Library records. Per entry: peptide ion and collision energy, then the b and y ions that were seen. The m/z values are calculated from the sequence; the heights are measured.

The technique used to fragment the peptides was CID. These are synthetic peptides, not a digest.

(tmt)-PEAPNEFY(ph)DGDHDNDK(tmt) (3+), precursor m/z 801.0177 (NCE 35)
376.276 20 y1
429.219 14 y5^2
456.266 9 b2
486.733 2 y6^2
491.303 5 y2
515.244 15 y7^2
527.303 11 b3
572.757 6 y8^2
605.346 16 y3
624.355 2 b4
694.272 6 y9^2
720.373 31 y4
738.398 10 b5
767.806 100 y10^2
832.327 5 y11^2
841.340 16 b12^2
857.431 5 y5
867.441 9 b6
889.349 4 y12^2
898.854 14 b13^2
937.875 7 y13^2
955.875 5 b14^2
972.458 2 y6
973.394 9 y14^2
1013.389 19 b15^2
1014.509 12 b7
1029.480 5 y7
1037.915 8 y15^2
1144.507 4 y8
1257.539 4 b8
1372.566 14 b9
1387.536 1 y9
1544.614 6 b11

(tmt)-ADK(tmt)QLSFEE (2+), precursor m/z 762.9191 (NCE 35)
277.103 2 y2
301.207 4 b1
416.234 38 b2
424.171 1 y3
451.279 25 b4^2
507.821 35 b5^2
551.337 53 b6^2
624.871 50 b7^2
689.393 100 b8^2
773.492 3 b3
901.551 7 b4
1014.635 7 b5
1101.667 3 b6
1109.604 38 y7
1224.631 6 y8
1248.735 2 b7

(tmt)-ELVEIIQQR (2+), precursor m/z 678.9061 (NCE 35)
303.178 4 y2
359.213 49 b1
431.236 10 y3
443.261 2 y7^2
472.297 49 b2
544.320 19 y4
571.365 49 b3
657.404 80 y5
700.408 100 b4
786.447 58 y6
813.492 96 b5
885.515 62 y7
926.576 64 b6
998.599 80 y8
1054.635 29 b7
1182.693 16 b8

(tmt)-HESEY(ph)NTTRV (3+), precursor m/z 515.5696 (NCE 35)
184.118 2 b1^2
248.639 30 b2^2
274.187 10 y2
292.156 18 b3^2
295.666 3 y5^2
356.677 29 b4^2
367.229 24 b1
375.235 20 y3
417.181 4 y6^2
476.283 100 y4
478.192 80 b5^2
481.703 35 y7^2
496.272 49 b2
525.219 4 y8^2
535.213 17 b6^2
583.304 24 b3
585.737 6 b7^2
590.326 38 y5
636.261 6 b8^2
712.346 10 b4
714.311 8 b9^2
833.355 19 y6
955.376 2 b5
962.398 4 y7

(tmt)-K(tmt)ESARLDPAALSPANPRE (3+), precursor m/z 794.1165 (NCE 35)
515.257 2 y4
572.366 2 b6^2
587.428 1 b1
619.312 1 y12^2
629.880 100 b7^2
683.347 3 y6
716.471 3 b2
749.443 1 b10^2
770.379 2 y7
832.939 3 y16^2
849.501 2 b12^2
883.463 1 y8
990.568 4 b15^2
1122.590 40 y11

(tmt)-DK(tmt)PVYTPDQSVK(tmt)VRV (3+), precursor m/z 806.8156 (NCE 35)
345.197 12 b1
351.731 5 b2^2
373.256 2 y3
400.258 2 b3^2
449.792 10 b4^2
458.811 3 y6^2
522.840 100 y7^2
531.323 27 b5^2
580.353 2 y8^2
581.847 25 b6^2
628.880 23 y9^2
630.374 5 b7^2
679.404 8 y10^2
687.887 28 b8^2
702.455 10 b2
730.514 7 y4
751.916 5 b9^2
760.935 7 y11^2
795.432 5 b10^2
829.582 3 y5
858.996 17 y13^2
898.576 7 b4
916.614 5 y6
1023.596 5 b12^2
1037.625 35 y14^2
1044.673 22 y7
1061.640 8 b5
1073.130 7 b13^2
1159.700 3 y8
1162.687 8 b6
1256.752 23 y9
1357.800 5 y10
1374.767 33 b8
1520.863 3 y11
1716.985 2 y13